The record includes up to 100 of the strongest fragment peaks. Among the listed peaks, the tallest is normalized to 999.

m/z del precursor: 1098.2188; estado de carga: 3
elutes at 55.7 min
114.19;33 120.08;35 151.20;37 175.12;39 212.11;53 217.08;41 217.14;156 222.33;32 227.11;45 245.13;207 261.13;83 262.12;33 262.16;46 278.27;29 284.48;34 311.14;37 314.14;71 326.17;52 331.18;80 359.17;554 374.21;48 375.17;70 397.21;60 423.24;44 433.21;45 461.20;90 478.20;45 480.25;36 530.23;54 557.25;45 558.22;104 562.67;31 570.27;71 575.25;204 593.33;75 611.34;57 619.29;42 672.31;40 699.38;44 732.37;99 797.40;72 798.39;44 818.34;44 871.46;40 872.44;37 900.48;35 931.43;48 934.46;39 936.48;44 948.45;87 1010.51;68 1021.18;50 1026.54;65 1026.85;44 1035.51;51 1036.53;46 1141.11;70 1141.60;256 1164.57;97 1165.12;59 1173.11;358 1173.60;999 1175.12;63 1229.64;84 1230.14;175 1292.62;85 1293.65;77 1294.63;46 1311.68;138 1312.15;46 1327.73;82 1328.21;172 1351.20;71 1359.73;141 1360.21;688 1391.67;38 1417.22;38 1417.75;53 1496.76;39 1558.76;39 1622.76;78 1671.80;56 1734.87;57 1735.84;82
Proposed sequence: TDPFNPYLPEVATILETVQETHNIM[Oxidation]TFR
Certainty: 99%
Alternatives: n/a
Modifications: oxidation on M25; Chemical formula: C148H226N36O47S; Theoretical neutral mass: 3291.6122 Da; Error: +6.8 ppm; Intensity explained: 43%; Bonds covered: 17 of 27; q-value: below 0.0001; Measured neutral mass: 3291.635 Da; Stretches of unproven order: T1-D2, P9-V11, A12-I14, L15-T17, Q19-E20, N23-I24, T26-F27
Fragment matches: 120.08 = imm(F) | 175.12 = y1 | 217.08 = b2 | 314.14 = b3 | 326.17 = internal PEV | 359.17 = internal PFN | 374.21 = internal PYL | 375.17 = internal NPY | 397.21 = internal PEVA | 423.24 = y3 | 433.21 = a4 | 461.20 = b4 | 557.25 = b5-H2O | 558.22 = b5-NH3 | 570.27 = y4 | 575.25 = b5 | 611.34 = internal PEVATI | 619.29 = internal PFNPY | 672.31 = b6 | 699.38 = internal PYLPEV | 732.37 = internal PFNPYL | 797.40 = y6 | 818.34 = b7-NH3 | 931.43 = b8-NH3 | 934.46 = y7 | 948.45 = b8 | 1010.51 = y17^2 | 1035.51 = y8 | 1141.11 = y20-CH4SO^2 | 1164.57 = y20-NH3^2 | 1173.11 = y20^2 | 1229.64 = y21^2 | 1230.14 = y21^2 13C | 1292.62 = y10 | 1351.20 = y23-NH3^2 | 1359.73 = y23^2 | 1391.67 = y11 | 1558.76 = b14 | 1734.87 = y14

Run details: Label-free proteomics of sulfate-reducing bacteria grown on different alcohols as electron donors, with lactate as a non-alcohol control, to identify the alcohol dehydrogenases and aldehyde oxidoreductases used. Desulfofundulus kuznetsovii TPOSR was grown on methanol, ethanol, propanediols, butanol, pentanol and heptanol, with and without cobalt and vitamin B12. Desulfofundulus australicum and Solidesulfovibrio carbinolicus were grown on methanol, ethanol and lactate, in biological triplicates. Enzymatic digestion was performed using trypsin. Spectra from Orbitrap Exploris 480, fragmentation method HCD.